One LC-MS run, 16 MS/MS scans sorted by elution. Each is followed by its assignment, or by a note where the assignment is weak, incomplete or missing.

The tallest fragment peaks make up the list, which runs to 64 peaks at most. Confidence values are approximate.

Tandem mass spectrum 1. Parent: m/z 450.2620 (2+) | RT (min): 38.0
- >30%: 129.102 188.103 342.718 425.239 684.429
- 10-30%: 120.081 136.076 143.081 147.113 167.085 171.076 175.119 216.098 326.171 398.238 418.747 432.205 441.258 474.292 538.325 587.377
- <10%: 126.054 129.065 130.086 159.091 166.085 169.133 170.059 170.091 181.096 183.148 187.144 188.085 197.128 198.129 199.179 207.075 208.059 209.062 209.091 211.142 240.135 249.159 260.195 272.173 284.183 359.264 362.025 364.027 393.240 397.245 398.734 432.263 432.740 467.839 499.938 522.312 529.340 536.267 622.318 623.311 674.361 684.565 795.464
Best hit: NTPLDVIK
Match probability: 0.99
Fragment assignments: 129.102 = y1-H2O, 130.086 = y1-NH3, 147.113 = y1, 183.148 = int PL-CO, 188.103 = a2, 211.142 = int PL, 216.098 = b2, 260.195 = y2, 326.171 = int PLD, 342.718 = y6 2+, 359.264 = y3, 393.240 = y7 2+, 425.239 = int PLDV, 441.258 = p-H2O 2+, 474.292 = y4, 538.325 = int PLDVI, 587.377 = y5, 622.318 = b6-H2O, 684.429 = y6

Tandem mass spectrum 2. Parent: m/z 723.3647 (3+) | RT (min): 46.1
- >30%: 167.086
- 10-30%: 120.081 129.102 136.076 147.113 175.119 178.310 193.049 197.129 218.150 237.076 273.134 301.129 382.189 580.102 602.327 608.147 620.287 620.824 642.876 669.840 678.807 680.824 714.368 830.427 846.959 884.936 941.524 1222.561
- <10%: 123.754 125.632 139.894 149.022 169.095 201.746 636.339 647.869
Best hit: HYVYGPLPQSFDKEW(+3.99)VAK
Match probability: 0.35
Fragment assignments: 120.081 = Imm-F, 129.102 = y1-H2O, 136.076 = Imm-Y, 147.113 = y1, 218.150 = y2, 273.134 = a2, 301.129 = b2, 382.189 = b3-H2O, 620.287 = b5, 636.339 = y5, 669.840 = y11 2+, 830.427 = b7, 884.936 = y15 2+

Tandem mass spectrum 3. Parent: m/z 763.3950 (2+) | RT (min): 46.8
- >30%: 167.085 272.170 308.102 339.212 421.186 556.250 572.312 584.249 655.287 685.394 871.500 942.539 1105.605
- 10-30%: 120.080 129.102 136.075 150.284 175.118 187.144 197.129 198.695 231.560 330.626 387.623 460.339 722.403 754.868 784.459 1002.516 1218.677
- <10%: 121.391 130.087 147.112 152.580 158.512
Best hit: RC(+47.98)LYASVLTAQPR
Match probability: 0.85
Fragment assignments: 136.075 = Imm-Y, 175.118 = y1, 272.170 = y2, 308.102 = b2, 421.186 = b3, 556.250 = a4, 572.312 = y5, 584.249 = b4, 655.287 = b5, 685.394 = y6, 754.868 = p-NH3 2+, 784.459 = y7, 871.500 = y8, 942.539 = y9, 1105.605 = y10, 1218.677 = y11

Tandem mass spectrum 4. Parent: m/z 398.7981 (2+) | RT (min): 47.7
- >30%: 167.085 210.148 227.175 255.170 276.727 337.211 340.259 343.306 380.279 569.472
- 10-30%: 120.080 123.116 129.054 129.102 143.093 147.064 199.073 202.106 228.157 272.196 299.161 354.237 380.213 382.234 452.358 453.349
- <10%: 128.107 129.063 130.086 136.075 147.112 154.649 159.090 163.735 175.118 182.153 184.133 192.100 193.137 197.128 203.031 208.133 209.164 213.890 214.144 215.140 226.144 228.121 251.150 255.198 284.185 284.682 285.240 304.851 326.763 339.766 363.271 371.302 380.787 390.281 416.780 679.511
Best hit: unknown

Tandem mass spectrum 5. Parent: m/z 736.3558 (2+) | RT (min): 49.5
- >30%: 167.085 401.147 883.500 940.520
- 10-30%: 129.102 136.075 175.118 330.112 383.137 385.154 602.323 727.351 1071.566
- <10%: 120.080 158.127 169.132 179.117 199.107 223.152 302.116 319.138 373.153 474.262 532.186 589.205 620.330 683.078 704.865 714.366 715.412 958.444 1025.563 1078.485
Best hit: (+27.99)-M(+15.99)GPAMGPALGAGIER
Match probability: 0.90
Fragment assignments: 175.118 = y1, 302.116 = a3, 330.112 = b3, 373.153 = a4, 383.137 = b4-H2O, 401.147 = b4, 474.262 = y4, 532.186 = b5, 589.205 = b6, 602.323 = y6, 620.330 = y13 2+, 715.412 = y7, 727.351 = p-H2O 2+, 883.500 = y9, 940.520 = y10, 1071.566 = y11

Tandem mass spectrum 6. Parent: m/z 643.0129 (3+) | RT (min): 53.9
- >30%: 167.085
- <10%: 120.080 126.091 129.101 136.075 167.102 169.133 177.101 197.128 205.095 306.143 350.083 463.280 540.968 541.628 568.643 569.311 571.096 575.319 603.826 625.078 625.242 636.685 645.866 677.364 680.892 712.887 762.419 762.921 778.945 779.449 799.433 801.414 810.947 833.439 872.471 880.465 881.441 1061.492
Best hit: GFTPVAFAM(+15.99)LGVTTVRSR as its M+1 isotope
Match probability: 0.90
Fragment assignments: 120.080 = Imm-F, 177.101 = a2, 205.095 = b2, 306.143 = b3, 540.968 = y15 3+, 603.826 = y11 2+, 636.685 = p-H2O 3+, 677.364 = y12 2+, 712.887 = y13 2+, 762.419 = y14 2+, 762.921 = y14 2+ iso1, 778.945 = y15-CH4SO 2+, 779.449 = y15-CH4SO 2+ iso1, 810.947 = y15 2+

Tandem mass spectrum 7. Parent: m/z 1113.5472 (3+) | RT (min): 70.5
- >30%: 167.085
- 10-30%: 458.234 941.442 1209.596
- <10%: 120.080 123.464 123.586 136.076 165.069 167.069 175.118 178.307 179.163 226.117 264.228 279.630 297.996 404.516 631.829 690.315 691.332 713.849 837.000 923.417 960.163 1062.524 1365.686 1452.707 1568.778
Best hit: HPEDVLSYPQLFAAGM(+15.99)LSGVFTTGIMTPGER as its M+1 isotope
Match probability: 0.90
Fragment assignments: 120.080 = Imm-F, 136.076 = Imm-Y, 175.118 = y1, 458.234 = y4, 690.315 = y6, 691.332 = b6, 713.849 = b12 2+, 923.417 = b8-H2O, 941.442 = b8, 1062.524 = y10, 1209.596 = y11, 1365.686 = y13, 1452.707 = y14, 1568.778 = b14

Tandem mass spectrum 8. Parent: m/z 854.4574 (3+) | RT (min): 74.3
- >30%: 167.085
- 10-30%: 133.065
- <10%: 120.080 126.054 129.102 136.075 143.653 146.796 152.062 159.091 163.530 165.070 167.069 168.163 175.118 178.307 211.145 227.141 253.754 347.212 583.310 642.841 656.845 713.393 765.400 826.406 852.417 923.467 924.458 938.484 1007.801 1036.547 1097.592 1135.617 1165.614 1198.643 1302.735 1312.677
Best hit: M(+15.99)YSRTVAIIGGFLVLASGAGELYR as its M+1 isotope
Match probability: 0.90
Fragment assignments: 120.080 = Imm-F, 136.075 = Imm-Y, 175.118 = y1, 583.310 = b11 2+, 656.845 = b12 2+, 713.393 = b13 2+, 765.400 = y7, 852.417 = y8, 923.467 = y9, 938.484 = b8, 1036.547 = y10, 1135.617 = y11, 1165.614 = b11, 1198.643 = y23-NH3 2+, 1312.677 = b12

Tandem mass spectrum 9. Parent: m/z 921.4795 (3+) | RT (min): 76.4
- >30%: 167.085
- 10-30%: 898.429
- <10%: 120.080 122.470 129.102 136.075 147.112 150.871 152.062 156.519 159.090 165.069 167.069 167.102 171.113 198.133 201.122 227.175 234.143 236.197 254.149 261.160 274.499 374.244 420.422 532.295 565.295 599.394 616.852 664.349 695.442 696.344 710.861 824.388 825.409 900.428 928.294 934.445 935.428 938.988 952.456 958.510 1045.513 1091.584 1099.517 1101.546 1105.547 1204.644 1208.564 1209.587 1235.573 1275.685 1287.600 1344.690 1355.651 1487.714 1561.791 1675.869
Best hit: KYSVWIGGSILASLSTFQQMW(+31.99)ISK
Match probability: 0.40
Fragment assignments: 120.080 = Imm-F, 129.102 = y1-H2O, 136.075 = Imm-Y, 147.112 = y1, 159.090 = Imm-W, 234.143 = y2, 565.295 = y4, 664.349 = b5, 696.344 = y5, 824.388 = y6, 934.445 = y7-H2O, 935.428 = y7-NH3, 952.456 = y7, 1091.584 = b10, 1099.517 = y8, 1275.685 = b12, 1287.600 = y10, 1487.714 = y12

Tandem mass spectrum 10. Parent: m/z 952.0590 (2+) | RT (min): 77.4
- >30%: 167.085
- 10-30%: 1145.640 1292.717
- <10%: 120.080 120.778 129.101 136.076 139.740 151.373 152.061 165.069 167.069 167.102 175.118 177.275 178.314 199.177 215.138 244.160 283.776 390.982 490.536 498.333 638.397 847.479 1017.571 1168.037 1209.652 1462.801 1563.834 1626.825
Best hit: LLITGLFGAGLGGAW(+3.99)LALR
Match probability: 0.35
Fragment assignments: 120.080 = Imm-F, 175.118 = y1, 199.177 = a2, 498.333 = b5, 847.479 = y8, 1017.571 = y10, 1145.640 = y12, 1292.717 = y13, 1462.801 = y15, 1563.834 = y16

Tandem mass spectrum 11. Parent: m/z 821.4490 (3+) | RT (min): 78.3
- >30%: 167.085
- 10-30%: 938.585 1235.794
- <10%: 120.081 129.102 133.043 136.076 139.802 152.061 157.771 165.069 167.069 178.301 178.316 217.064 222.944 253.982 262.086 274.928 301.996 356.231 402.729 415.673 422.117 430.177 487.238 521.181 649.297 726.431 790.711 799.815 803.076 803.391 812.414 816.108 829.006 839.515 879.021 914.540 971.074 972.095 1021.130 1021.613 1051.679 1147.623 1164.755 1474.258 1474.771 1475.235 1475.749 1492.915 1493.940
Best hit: M(+15.99)NC(+57.02)VLATYGSIALIVLYFKLR as its M+1 isotope
Match probability: 0.99
Fragment assignments: 120.081 = Imm-F, 133.043 = Imm-C(cam), 136.076 = Imm-Y, 262.086 = b2, 422.117 = b3, 521.181 = b4, 726.431 = y5, 839.515 = y6, 879.021 = y15 2+, 914.540 = y16 2+, 938.585 = y7, 971.074 = y17 2+, 1051.679 = y8, 1164.755 = y9, 1235.794 = y10, 1492.915 = y13

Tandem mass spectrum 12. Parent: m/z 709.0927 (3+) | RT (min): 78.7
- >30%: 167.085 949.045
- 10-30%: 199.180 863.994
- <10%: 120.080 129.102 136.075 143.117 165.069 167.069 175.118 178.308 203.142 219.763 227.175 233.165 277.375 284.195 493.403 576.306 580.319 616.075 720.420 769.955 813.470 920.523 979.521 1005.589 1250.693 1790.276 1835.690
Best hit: ILGITSVTAITVLYFLSRR as its M+2 isotope
Match probability: 0.90
Fragment assignments: 120.080 = Imm-F, 136.075 = Imm-Y, 175.118 = y1, 199.180 = a2, 227.175 = b2, 284.195 = b3, 720.420 = y12 2+, 769.955 = y13 2+, 813.470 = y14 2+, 863.994 = y15 2+, 949.045 = y17 2+, 1005.589 = y18 2+

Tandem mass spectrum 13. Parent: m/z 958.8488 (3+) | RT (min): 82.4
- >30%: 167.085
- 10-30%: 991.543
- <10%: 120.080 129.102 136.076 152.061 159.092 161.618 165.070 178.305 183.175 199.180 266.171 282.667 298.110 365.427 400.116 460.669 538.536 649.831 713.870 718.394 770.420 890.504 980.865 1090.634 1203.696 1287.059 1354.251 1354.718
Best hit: M(+15.99)AWTKYQLFLAGLMLVTGSINTLSAK as its M+1 isotope
Match probability: 0.55
Fragment assignments: 120.080 = Imm-F, 129.102 = y1-H2O, 136.076 = Imm-Y, 159.092 = Imm-W, 649.831 = b10 2+, 713.870 = b12 2+, 770.420 = b13 2+, 890.504 = y9, 991.543 = y10, 1090.634 = y11, 1203.696 = y12

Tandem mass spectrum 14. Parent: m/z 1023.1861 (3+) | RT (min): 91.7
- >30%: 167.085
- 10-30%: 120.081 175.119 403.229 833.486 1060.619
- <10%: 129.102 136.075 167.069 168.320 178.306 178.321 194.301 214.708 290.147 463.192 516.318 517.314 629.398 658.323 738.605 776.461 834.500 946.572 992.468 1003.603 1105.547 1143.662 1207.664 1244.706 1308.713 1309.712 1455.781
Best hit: VNGQYIMEGLASSFLFTM(+15.99)GGLGFIILDR as its M+2 isotope
Match probability: 0.95
Fragment assignments: 120.081 = Imm-F, 136.075 = Imm-Y, 175.119 = y1, 290.147 = y2, 403.229 = y3, 463.192 = int NGQY, 516.318 = y4, 629.398 = y5, 658.323 = b6-NH3, 776.461 = y6, 833.486 = y7, 946.572 = y8, 992.468 = b9, 1003.603 = y9, 1060.619 = y10, 1105.547 = b10, 1143.662 = y11-CH4SO, 1207.664 = y11, 1244.706 = y12-CH4SO, 1308.713 = y12, 1309.712 = y12 iso1, 1455.781 = y13

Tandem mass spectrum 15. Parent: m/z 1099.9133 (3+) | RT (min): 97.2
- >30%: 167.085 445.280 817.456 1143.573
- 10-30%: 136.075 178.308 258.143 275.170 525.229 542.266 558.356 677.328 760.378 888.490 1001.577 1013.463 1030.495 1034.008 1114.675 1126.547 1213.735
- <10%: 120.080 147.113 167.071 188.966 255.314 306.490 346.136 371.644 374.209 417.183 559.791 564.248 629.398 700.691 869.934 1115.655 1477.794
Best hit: QDLNAPDLYIPTM(+15.99)AFITYVLLAGMALGIQK as its M+1 isotope
Match probability: 0.90
Fragment assignments: 120.080 = Imm-F, 136.075 = Imm-Y, 147.113 = y1, 258.143 = y2-NH3, 275.170 = y2, 374.209 = int YIP, 417.183 = int PTM(+15.99)A, 445.280 = y4, 525.229 = b5-NH3, 542.266 = b5, 558.356 = y5, 564.248 = int PTM(+15.99)AF, 629.398 = y6, 817.456 = y8, 888.490 = y9, 1001.577 = y10, 1013.463 = b9-NH3, 1030.495 = b9, 1114.675 = y11, 1126.547 = b10-NH3, 1143.573 = b10, 1213.735 = y12

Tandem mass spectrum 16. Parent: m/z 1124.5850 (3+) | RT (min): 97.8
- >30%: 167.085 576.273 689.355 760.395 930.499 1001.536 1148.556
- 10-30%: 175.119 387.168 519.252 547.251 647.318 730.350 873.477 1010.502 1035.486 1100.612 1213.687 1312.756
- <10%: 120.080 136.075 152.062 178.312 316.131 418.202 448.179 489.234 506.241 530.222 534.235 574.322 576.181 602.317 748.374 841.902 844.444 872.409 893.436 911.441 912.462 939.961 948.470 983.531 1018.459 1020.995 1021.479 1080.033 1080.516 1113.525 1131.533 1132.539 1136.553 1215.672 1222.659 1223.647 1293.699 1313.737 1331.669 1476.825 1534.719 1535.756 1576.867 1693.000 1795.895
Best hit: FDVNAPDLYIPAM(+15.99)AFITYVLVAGLALGTQDR as its M+1 isotope
Match probability: 0.98
Fragment assignments: 120.080 = Imm-F, 136.075 = Imm-Y, 175.119 = y1, 316.131 = int PAM(+15.99), 387.168 = int PAM(+15.99)A, 418.202 = y3, 489.234 = int PDLY, 519.252 = y4, 530.222 = b5-NH3, 534.235 = int PAM(+15.99)AF, 547.251 = b5, 576.273 = y5, 602.317 = int PDLYI, 647.318 = int PAM(+15.99)AFI, 689.355 = y6, 760.395 = y7, 872.409 = b8, 873.477 = y8, 930.499 = y9, 983.531 = y10-H2O, 1001.536 = y10, 1018.459 = b9-NH3, 1035.486 = b9, 1100.612 = y11, 1131.533 = b10-NH3, 1132.539 = b10-NH3 iso1, 1148.556 = b10, 1213.687 = y12, 1312.756 = y13, 1534.719 = b14, 1576.867 = y15

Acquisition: Taxon: Homo sapiens. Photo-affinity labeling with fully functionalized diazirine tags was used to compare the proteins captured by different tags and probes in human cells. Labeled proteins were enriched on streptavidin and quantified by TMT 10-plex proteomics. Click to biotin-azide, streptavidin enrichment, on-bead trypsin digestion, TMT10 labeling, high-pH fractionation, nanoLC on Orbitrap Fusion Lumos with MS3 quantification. enzyme=trypsin. Instrument: Orbitrap Fusion Lumos (fragmentation by HCD).